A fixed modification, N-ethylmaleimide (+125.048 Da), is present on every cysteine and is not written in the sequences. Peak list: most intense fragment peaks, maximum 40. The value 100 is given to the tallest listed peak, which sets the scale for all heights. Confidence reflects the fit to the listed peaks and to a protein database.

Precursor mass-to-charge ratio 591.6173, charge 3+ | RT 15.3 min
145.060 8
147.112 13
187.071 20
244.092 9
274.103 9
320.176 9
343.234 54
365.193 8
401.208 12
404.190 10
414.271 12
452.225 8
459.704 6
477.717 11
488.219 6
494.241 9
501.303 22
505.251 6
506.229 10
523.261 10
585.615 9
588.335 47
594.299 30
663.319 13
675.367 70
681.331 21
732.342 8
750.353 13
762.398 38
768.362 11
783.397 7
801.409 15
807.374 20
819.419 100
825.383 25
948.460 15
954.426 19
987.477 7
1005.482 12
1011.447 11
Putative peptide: LNHSAASSGEGSSSSAPVK
Probability: 0.99
Modifications: none | Chemical formula: C71H117N23O30 | Bonds covered: 15 of 18 | From protein: BY PROTMAP: gi|472586035|gb|EMS23577.1| nuclear GTP-binding protein [Rhodosporidium toruloides NP11] gi|647395562|emb|CDR37075.1| RHTO0S02e10440g1_1 [Rhodosporidium toruloides] (FGENESH: predicted gene_1.121, A0A0K3C720) | Location: 252-270 | Protein's organism: Rhodotorula toruloides | Residues whose order the peaks leave open: L1-H3, P17-V18
Matched peaks: 819.419: y_9, 675.367: y_7, 343.234: y_3, 588.335: y_6, 762.398: y_8, 594.299: b_6, 825.383: b_9, 501.303: y_5, 681.331: b_7, 187.071: int(GE), 807.374: b_9-H2O, 954.426: b_10, 801.409: y_9-H2O, 948.460: y_10, 147.112: y_1, 663.319: b_7-H2O, 750.353: b_8-H2O, 414.271: y_4, 1005.482: y_11, 401.208: y_9-H2O^2, 477.717: b_10^2, 768.362: b_8, 1011.447: b_11, 523.261: b_5, 404.190: b_9-H2O^2, 506.229: b_11^2, 274.103: int(SGE), 494.241: y_11-H2O^2, 585.615: prec-H2O^3, 244.092: int(GEG), 145.060: int(SG), 365.193: b_3, 452.225: b_4, 987.477: y_11-H2O, 505.251: b_5-H2O

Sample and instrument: The study's record names Yarrowia lipolytica and Rhodotorula toruloides. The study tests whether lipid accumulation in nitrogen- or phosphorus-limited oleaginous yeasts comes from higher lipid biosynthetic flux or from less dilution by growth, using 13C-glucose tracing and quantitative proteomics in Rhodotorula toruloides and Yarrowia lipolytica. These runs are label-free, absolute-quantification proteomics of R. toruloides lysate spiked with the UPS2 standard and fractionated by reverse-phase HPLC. Proteins were digested with trypsin. How were the ions fragmented? By HCD.